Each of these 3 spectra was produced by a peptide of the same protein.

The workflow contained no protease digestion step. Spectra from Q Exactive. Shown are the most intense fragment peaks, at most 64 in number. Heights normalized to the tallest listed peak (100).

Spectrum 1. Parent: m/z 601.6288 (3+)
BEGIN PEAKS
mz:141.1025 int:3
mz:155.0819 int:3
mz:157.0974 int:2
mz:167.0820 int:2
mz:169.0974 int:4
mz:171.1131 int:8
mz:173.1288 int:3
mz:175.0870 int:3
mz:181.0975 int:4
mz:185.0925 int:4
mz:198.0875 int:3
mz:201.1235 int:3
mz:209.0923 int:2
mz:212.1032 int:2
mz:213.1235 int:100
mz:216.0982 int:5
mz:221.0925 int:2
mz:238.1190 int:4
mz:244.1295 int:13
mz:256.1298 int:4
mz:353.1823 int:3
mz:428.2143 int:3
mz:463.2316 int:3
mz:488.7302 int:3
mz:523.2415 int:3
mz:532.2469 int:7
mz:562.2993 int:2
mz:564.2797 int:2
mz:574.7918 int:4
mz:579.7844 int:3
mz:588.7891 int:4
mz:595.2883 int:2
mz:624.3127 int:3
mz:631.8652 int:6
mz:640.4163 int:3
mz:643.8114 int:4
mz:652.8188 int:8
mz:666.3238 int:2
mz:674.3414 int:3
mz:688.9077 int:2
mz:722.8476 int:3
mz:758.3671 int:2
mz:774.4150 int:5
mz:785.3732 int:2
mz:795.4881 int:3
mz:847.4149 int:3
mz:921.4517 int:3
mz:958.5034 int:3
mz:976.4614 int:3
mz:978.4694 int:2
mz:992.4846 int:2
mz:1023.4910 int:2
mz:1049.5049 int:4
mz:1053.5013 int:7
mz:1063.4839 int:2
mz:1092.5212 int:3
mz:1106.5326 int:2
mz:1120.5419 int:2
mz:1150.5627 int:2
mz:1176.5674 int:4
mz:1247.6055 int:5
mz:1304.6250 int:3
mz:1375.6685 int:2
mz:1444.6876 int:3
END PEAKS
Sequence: PTGPPPYHESLAGASQPP
Match confidence: 0.99
Ions assigned: 213.1235 = y2 | 428.2143 = y4 | 256.1298 = b3 | 353.1823 = b4 | 847.4149 = b8 | 976.4614 = b9 | 488.7302 = b9^2+ | 1063.4839 = b10 | 532.2469 = b10^2+ | 1176.5674 = b11 | 588.7891 = b11^2+ | 1247.6055 = b12 | 624.3127 = b12^2+ | 1304.6250 = b13 | 652.8188 = b13^2+ | 1375.6685 = b14 | 181.0975 = b2-H2O | 238.1190 = b3-H2O | 523.2415 = b10-H2O^2+ | 579.7844 = b11-H2O^2+ | 643.8114 = b13-H2O^2+ | 1444.6876 = b15-H2O | 722.8476 = b15-H2O^2+ | 171.1131 = a2 | 155.0819 = internal GP | 173.1288 = internal SL-CO | 198.0875 = internal SQ-H2O | 201.1235 = internal SL | 216.0982 = internal SQ

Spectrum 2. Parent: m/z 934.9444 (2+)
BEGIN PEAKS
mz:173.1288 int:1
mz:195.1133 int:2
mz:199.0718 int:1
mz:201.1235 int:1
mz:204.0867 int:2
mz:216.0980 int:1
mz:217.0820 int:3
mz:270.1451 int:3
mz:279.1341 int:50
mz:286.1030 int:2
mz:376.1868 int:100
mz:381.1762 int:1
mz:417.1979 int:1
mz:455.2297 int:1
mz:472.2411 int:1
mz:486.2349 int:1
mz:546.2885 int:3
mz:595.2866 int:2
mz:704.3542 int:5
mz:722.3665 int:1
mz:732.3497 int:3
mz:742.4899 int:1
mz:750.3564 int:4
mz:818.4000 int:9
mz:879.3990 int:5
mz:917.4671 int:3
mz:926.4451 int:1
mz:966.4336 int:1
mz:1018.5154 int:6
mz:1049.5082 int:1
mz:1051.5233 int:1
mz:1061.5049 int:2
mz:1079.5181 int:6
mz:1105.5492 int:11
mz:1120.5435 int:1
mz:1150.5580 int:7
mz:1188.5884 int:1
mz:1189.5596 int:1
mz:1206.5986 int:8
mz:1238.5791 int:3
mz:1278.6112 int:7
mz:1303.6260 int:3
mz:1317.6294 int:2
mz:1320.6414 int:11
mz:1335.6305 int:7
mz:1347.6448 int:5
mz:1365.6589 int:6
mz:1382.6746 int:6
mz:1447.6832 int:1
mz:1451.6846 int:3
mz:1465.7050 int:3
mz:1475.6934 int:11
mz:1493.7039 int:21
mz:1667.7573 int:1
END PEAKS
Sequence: TGPPPYHESLAGASQPPY
Match confidence: 0.99
Ions assigned: 279.1341 = y2 | 376.1868 = y3 | 750.3564 = b7 | 879.3990 = b8 | 966.4336 = b9 | 1079.5181 = b10 | 1150.5580 = b11 | 1278.6112 = b13 | 1493.7039 = b15 | 486.2349 = y4-H2O | 1238.5791 = y12-H2O | 595.2866 = b6-H2O | 732.3497 = b7-H2O | 1061.5049 = b10-H2O | 1189.5596 = b12-H2O | 1347.6448 = b14-H2O | 1475.6934 = b15-H2O | 722.3665 = a7 | 1051.5233 = a10 | 1465.7050 = a15 | 173.1288 = internal SL-CO | 195.1133 = internal PP | 199.0718 = internal ES-H2O | 201.1235 = internal SL | 216.0980 = internal SQ | 217.0820 = internal ES | 455.2297 = internal PPPY

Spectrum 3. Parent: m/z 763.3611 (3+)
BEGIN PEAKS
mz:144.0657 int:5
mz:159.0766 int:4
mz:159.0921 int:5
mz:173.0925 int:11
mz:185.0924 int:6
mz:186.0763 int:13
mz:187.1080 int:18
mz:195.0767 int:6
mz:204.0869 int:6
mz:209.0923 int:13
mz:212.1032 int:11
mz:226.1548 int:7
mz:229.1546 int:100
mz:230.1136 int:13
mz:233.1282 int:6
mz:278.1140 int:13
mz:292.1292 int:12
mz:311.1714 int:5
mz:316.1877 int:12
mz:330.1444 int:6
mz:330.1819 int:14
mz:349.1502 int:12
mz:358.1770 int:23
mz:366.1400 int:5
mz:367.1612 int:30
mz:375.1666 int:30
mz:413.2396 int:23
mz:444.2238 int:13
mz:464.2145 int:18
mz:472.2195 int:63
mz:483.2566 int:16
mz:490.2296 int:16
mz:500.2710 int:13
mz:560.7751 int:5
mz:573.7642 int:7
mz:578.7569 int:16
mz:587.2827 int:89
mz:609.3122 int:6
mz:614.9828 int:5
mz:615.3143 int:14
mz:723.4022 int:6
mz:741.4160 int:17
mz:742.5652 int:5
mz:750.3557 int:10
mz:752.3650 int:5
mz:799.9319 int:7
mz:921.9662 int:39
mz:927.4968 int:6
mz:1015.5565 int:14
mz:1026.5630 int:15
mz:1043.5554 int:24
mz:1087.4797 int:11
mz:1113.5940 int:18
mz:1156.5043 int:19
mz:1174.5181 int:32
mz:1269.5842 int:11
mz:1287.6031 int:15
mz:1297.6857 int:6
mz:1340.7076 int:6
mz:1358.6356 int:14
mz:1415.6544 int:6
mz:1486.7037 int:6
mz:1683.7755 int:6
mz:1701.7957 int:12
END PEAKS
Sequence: [-17.0265]-QPTGPPPYHESLAGASQPPYNP
Match confidence: 0.99
Ions assigned: 230.1136 = y2 | 490.2296 = y4 | 587.2827 = y5 | 209.0923 = b2 | 367.1612 = b4 | 464.2145 = b5 | 1087.4797 = b10 | 1174.5181 = b11 | 1287.6031 = b12 | 1358.6356 = b13 | 1415.6544 = b14 | 1486.7037 = b15 | 1701.7957 = b17 | 212.1032 = y2-H2O | 375.1666 = y3-H2O | 472.2195 = y4-H2O | 292.1292 = b3-H2O | 349.1502 = b4-H2O | 1156.5043 = b11-H2O | 578.7569 = b11-H2O^2+ | 1269.5842 = b12-H2O | 1683.7755 = b17-H2O | 358.1770 = internal PPY

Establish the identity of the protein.
Protein shisa-5 (Shisa5, Q9D7I0, Mus musculus).

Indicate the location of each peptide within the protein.
QPTGPPPYHESLAGASQPPYNP (204-225), PTGPPPYHESLAGASQPP (205-222), TGPPPYHESLAGASQPPY (206-223).

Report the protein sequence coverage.
9% (22 of 235 residues).